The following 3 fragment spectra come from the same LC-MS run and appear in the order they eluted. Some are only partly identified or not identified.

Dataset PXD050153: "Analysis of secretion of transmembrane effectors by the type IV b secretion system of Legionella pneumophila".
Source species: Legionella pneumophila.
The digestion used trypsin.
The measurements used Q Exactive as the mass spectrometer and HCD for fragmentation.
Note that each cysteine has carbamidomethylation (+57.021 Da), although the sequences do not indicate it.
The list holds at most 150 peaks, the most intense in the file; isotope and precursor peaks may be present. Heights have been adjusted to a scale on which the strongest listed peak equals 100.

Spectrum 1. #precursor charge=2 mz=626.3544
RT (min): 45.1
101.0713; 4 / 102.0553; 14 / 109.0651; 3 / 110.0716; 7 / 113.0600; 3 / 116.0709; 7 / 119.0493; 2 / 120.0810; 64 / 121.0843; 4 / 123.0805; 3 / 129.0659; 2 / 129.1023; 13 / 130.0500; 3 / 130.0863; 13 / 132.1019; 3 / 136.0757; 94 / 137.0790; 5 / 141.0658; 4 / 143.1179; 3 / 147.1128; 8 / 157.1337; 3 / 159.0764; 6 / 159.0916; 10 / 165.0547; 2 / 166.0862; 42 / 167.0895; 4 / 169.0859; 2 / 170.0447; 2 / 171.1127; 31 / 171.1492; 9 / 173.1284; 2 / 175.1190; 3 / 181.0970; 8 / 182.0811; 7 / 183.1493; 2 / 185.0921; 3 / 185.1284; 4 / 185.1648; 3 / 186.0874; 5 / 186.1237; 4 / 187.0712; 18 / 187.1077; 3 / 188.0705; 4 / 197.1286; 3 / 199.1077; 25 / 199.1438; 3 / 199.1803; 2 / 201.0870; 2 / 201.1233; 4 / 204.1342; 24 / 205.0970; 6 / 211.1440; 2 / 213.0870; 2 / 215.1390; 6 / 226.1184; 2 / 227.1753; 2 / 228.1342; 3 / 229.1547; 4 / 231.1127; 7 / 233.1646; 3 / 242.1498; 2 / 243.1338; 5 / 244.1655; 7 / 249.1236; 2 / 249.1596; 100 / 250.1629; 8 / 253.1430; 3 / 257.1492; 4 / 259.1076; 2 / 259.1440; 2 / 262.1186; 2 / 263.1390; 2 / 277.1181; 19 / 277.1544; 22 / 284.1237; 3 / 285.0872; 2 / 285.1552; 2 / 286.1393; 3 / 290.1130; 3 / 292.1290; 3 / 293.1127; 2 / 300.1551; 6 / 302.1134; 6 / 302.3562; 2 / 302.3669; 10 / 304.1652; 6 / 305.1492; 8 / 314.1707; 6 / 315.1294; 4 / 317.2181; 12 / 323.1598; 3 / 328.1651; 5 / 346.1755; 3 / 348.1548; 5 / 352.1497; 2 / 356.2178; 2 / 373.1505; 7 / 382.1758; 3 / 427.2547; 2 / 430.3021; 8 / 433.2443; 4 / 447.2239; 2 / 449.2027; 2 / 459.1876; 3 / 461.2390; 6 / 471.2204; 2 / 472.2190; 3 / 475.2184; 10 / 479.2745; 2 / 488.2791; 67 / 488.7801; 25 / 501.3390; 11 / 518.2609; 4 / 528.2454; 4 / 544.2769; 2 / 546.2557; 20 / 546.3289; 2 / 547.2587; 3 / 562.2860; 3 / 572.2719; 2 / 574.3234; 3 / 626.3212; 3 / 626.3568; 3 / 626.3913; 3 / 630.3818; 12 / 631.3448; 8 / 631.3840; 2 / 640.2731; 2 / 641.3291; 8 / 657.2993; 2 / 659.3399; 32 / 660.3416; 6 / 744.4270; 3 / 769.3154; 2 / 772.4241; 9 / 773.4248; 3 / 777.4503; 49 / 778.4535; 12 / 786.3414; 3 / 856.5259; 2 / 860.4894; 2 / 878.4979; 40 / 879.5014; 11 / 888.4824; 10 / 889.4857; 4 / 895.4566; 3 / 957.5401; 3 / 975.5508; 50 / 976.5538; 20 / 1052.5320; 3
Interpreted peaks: 249.16 a_2, 136.08 immonium Y, 488.28 y_9^2, 120.08 immonium F, 975.55 y_9, 777.45 y_7, 878.50 y_8, 659.34 internal PTFEAL, 171.11 internal LG, 488.78 y_9^2+i, 199.11 internal PT, 204.13 y_2, 277.15 b_2, 976.55 y_9+i, 546.26 internal PTFEA, 277.12 internal FE, 102.06 immonium E, 130.09 y_1-17, 129.10 y_1-18, 630.38 y_6, 317.22 y_3, 778.45 y_7+i, 501.34 y_5, 879.50 y_8+i, 475.22 internal PTFE, 147.11 y_1, 181.10 internal PT-18, 430.30 y_4, 250.16 a_2+i, 231.11 internal TF-18, 461.24 internal FEAL, 660.34 internal PTFEAL+i, 314.17 internal EAL, 328.17 internal PTF-18, 137.08 immonium Y+i, 348.15 internal FEA, 186.12 y_2-18, 121.08 immonium F+i, 185.13 internal AL, 547.26 internal PTFEA+i, 157.13 internal AL-28, 187.11 y_2-17, 957.54 y_9-18, 143.12 internal LG-28, 626.36 p^2, 346.18 internal PTF, 227.18 internal LL, 860.49 y_8-18, 259.11 internal FE-18, 211.14 internal LP, 259.14 b_2-18, 183.15 internal LP-28, 427.25 internal EALL, 449.20 internal TFEA, 249.12 internal TF, 631.38 y_6+i, 199.18 internal LL-28, 201.09 internal EA, 479.27 y_9-18^2
Leading candidate: YLPTFEALLGK
Confidence in the match: 0.50
Alternative assignments: YLPTFEALIGK (0.50)
The I/L forms fit the peaks equally well.

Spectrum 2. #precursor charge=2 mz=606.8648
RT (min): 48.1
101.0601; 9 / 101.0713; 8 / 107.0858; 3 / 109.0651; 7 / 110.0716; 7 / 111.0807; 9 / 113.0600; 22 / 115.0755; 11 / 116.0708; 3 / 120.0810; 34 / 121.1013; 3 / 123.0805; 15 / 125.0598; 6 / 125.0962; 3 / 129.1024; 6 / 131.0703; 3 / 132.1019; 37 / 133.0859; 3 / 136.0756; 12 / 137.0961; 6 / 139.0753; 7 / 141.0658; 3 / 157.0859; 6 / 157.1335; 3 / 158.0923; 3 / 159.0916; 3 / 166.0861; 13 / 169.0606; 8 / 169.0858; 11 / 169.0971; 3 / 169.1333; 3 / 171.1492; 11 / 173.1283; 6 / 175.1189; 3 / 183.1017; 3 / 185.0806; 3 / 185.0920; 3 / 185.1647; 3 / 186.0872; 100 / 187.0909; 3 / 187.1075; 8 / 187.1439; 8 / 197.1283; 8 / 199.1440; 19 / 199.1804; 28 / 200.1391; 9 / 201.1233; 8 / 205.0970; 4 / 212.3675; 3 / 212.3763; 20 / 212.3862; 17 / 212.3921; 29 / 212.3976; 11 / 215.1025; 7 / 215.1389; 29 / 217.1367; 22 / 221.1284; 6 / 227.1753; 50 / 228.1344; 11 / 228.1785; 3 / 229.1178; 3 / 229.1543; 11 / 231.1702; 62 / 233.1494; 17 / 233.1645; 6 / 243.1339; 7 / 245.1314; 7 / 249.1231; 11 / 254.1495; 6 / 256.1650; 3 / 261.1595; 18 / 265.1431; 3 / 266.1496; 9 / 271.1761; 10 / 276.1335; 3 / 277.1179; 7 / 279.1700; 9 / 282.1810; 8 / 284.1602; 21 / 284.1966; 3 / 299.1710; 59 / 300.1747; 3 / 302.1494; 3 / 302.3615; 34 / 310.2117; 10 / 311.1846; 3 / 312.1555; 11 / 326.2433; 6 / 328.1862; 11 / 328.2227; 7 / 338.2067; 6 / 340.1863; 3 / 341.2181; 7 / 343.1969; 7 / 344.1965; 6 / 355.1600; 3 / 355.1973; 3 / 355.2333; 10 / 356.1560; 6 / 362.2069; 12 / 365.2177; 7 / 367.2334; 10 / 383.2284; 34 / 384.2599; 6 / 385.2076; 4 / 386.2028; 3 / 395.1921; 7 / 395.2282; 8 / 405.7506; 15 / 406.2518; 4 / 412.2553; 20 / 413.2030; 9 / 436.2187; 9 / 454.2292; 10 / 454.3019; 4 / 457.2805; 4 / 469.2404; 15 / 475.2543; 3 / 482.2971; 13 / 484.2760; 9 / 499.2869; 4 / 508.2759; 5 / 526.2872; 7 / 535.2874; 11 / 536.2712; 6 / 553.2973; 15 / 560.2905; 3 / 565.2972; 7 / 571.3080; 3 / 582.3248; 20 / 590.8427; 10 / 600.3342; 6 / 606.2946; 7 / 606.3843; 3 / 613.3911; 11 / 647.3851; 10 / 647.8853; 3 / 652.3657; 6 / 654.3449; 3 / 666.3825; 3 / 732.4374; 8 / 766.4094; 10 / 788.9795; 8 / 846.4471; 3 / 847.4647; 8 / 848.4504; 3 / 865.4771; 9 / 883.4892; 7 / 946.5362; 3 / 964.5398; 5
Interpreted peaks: no assignments
Leading candidate: none found

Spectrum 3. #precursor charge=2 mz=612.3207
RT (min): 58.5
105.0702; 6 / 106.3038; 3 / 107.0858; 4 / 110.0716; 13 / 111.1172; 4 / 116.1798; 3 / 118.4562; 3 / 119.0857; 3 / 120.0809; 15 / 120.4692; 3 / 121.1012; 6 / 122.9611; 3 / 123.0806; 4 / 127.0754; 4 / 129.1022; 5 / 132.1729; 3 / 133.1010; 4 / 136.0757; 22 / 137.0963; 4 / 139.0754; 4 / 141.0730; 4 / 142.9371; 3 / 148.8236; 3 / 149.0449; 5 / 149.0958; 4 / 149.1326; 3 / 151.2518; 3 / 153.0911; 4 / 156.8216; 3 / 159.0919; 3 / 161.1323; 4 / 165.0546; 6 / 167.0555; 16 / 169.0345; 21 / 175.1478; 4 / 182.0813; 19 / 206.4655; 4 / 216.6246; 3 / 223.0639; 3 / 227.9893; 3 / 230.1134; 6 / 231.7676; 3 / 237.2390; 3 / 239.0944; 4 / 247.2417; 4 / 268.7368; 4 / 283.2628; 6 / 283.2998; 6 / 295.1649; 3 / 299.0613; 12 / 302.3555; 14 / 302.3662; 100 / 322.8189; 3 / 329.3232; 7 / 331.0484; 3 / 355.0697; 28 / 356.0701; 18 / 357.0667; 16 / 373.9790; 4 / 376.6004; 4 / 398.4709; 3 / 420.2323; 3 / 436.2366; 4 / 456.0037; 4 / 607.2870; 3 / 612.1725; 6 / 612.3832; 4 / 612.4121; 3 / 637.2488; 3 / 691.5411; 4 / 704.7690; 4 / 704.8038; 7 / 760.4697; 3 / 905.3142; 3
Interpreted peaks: no assignments
Leading candidate: no peptide assigned